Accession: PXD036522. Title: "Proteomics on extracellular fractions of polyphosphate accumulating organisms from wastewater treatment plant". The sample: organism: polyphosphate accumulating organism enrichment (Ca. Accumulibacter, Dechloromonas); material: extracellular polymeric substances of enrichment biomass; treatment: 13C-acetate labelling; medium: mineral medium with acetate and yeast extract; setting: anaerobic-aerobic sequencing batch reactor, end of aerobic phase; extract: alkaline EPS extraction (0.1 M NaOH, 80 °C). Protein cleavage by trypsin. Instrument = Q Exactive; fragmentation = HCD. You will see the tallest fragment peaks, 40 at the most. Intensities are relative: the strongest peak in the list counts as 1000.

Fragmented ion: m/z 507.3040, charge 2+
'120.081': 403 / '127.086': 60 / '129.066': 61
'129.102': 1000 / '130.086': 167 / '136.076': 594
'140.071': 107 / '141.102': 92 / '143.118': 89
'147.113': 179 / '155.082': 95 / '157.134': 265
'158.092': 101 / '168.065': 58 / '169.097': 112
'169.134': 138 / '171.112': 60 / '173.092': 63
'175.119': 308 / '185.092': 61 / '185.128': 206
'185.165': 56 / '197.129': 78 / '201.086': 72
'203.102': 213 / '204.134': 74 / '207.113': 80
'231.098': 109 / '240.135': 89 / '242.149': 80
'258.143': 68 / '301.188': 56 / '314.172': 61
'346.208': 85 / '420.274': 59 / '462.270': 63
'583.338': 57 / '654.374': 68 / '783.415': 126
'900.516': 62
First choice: IAEIQLAQK - high, 99%
Modified residues: none
Elemental formula: C45H80N12O14
Cleavages seen: 5 of 8
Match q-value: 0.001
Residues the ladder does not order: I4-L6, A7-Q8
Interpreted peaks: 129.102 is y1-H2O; 157.134 is a2; 185.128 is b2; 147.113 is y1; 130.086 is y1-NH3; 346.208 is y3; 258.143 is y2-NH3; 900.516 is y8; 314.172 is b3